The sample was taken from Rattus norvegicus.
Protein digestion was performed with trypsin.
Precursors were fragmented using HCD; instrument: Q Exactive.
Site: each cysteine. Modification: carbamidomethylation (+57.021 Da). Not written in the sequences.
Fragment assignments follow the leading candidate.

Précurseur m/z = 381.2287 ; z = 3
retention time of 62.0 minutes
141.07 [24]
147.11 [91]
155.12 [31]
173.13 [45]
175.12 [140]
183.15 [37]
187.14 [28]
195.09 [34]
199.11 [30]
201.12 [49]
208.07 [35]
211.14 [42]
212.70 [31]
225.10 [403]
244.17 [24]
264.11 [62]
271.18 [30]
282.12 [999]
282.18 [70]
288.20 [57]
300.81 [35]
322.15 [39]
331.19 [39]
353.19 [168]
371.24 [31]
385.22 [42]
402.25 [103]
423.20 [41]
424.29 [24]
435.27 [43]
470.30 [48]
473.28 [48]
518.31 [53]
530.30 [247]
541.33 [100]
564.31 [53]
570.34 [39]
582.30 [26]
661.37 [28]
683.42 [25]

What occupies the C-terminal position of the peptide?
R (arginine).

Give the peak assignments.
175.12 (y1 +R) | 288.20 (y2 +L) | 402.25 (y3 +N) | 473.28 (y4 +A) | 530.30 (y5 +G) | 470.30 (b4) | 541.33 (b5 +A) | 385.22 (y3-NH3)

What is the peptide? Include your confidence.
KLLDAAGANLR, probability 99%

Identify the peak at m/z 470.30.
Assignment for m/z 470.30: b4, i.e. the first 4 residues (KLLD), charge 1+.

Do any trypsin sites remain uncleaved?
1, C-terminal to K1.